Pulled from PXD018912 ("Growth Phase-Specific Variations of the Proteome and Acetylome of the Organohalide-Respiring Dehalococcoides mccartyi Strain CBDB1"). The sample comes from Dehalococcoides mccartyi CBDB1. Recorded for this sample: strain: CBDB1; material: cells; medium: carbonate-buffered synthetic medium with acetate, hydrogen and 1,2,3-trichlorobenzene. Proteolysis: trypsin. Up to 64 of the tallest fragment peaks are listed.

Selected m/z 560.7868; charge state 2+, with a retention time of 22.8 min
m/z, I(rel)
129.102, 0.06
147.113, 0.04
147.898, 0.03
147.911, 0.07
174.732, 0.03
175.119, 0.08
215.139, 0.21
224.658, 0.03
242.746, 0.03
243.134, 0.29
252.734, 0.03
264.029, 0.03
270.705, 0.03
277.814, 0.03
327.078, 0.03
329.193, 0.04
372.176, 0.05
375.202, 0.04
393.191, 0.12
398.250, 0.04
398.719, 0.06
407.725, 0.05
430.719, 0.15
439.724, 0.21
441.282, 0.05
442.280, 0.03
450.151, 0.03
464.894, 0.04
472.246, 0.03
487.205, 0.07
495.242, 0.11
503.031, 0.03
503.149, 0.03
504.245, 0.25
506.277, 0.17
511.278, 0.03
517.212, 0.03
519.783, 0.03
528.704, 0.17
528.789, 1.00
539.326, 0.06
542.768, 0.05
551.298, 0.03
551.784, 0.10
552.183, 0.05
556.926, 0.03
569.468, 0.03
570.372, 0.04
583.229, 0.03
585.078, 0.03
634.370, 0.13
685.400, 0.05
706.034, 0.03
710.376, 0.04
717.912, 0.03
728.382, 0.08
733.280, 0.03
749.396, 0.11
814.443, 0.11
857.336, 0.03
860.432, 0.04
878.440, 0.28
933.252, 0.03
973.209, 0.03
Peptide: LEEDKIAM[Oxidation]R (0.99)
Modifications: oxidation on M8 | Chemical formula: C46H81N13O17S | Mass error: -0.3 ppm | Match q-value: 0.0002 | Species: Dehalococcoides mccartyi | Observed mass: 1119.559 Da
Assignments: 175.119: y1 | 393.191: y3 | 506.277: y4 | 634.370: y5 | 749.396: y6 | 375.202: y6++ | 878.440: y7 | 439.724: y7++ | 504.245: y8++ | 243.134: b2 | 372.176: b3 | 487.205: b4 | 728.382: b6 | 329.193: y3-CH4SO | 442.280: y4-CH4SO | 570.372: y5-CH4SO | 685.400: y6-CH4SO | 814.443: y7-CH4SO | 860.432: y7-H2O | 407.725: y7-CH4SO++ | 430.719: y7-H2O++ | 472.246: y8-CH4SO++ | 495.242: y8-H2O++ | 710.376: b6-H2O | 215.139: a2 | 528.789: precursor-CH4SO++ | 551.784: precursor-H2O++